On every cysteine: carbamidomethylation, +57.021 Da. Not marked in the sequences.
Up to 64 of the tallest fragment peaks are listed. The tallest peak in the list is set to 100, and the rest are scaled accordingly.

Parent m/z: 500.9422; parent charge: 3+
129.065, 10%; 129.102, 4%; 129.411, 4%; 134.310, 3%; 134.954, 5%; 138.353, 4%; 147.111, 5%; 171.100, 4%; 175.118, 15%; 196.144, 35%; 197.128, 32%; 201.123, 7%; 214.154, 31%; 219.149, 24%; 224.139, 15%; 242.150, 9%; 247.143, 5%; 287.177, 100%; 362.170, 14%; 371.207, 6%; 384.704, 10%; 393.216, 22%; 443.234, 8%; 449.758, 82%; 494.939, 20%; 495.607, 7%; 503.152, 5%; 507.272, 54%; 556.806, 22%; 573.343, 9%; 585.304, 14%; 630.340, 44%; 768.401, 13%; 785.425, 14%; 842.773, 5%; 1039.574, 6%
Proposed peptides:
* QIFVDLPDIRER (prob. 99%)
Bond coverage: 7 of 11; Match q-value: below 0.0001; From protein: ATP-dependent zinc metalloprotease FtsH (ftsH, A5FGN4); Position in protein: 357-368; Neutral mass: 1499.805 Da
What each peak is: 175.118 -> y1, 214.154 -> a2, 219.149 -> int FV-28, 224.139 -> b2-18, 242.150 -> b2, 247.143 -> int FV, 287.177 -> y4(2+), 362.170 -> int FVD, 371.207 -> b3-18, 384.704 -> y6-17(2+), 393.216 -> y6(2+), 443.234 -> y3-17, 449.758 -> y7(2+), 494.939 -> p-18(3+), 507.272 -> y8(2+), 556.806 -> y9(2+), 573.343 -> y4, 585.304 -> b5-18, 630.340 -> y10(2+), 768.401 -> y6-17, 785.425 -> y6

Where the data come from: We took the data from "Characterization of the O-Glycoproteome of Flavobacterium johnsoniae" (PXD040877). Sample species: Flavobacterium johnsoniae UW101. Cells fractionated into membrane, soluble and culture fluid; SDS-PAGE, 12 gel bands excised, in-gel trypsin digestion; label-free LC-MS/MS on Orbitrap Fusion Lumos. Recorded for this sample: strain: UW101; extract: SDS-PAGE gel bands, trypsin digest. Cleaved with trypsin. Acquired on Orbitrap Fusion Lumos.